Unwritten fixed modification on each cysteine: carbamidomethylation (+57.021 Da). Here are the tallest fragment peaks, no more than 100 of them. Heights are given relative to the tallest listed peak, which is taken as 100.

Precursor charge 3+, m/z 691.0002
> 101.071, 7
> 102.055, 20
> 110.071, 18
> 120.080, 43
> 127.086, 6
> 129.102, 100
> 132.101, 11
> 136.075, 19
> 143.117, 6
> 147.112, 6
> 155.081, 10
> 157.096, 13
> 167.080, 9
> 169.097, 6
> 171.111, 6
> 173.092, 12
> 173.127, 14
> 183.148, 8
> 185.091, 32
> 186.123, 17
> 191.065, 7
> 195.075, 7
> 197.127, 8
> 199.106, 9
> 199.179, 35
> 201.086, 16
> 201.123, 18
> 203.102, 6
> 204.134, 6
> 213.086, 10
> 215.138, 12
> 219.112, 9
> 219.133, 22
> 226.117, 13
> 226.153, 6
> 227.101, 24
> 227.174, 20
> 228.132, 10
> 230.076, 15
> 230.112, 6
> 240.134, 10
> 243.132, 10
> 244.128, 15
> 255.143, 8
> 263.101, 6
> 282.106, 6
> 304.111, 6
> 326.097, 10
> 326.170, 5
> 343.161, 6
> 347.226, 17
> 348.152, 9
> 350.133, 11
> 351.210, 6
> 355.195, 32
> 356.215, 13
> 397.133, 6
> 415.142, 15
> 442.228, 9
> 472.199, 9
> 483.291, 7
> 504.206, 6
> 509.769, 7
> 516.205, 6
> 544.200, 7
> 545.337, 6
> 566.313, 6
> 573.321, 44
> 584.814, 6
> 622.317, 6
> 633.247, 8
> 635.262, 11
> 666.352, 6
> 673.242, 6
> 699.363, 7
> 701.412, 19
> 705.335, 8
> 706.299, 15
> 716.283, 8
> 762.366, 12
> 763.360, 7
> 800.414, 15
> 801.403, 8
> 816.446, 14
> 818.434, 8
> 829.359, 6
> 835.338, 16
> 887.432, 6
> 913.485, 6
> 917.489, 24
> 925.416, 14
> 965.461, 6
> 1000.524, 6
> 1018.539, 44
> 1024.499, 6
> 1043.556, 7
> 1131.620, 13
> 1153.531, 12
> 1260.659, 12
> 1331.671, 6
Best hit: GMTTSDFAEITTDKPEKSL - very strong
PTMs: none
Chemical formula: C88H143N21O34S
Calculated mass: 2069.9827 Da
Matched intensity: 33%
Backbone bonds with an ion: 11 of 18
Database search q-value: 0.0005
Protein match: Large ribosomal subunit protein uL2 (rplB, P42919)
Protein's organism: Bacillus subtilis
Termini: one end was not made by the enzyme
Peak assignments: 132.101 y1, 219.133 y2, 347.226 y3, 573.321 y5, 701.412 y6, 351.210 y6++, 816.446 y7, 917.489 y8, 1018.539 y9, 509.769 y9++, 1131.620 y10, 566.313 y10++, 1260.659 y11, 666.352 y12++, 201.123 y2-H2O, 1000.524 y9-H2O, 622.317 y11-NH3++, 304.111 internal-TSD, 348.152 internal-FAE, 350.133 internal-SDF, 355.195 internal-KPE, 442.228 internal-TDKP, 483.291 internal-KPEK, 102.055 Imm-E, 120.080 Imm-F

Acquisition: Sample: Bacillus subtilis subsp. subtilis str. 168. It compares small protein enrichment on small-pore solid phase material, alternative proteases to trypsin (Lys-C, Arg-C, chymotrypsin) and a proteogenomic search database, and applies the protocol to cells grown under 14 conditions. Recorded for this sample: strain: 168 trp+; material: cells (intracellular proteins); extract: Lys-C digest; method: Q Exactive, HCD. Cleaved with trypsin. Fragmented using HCD.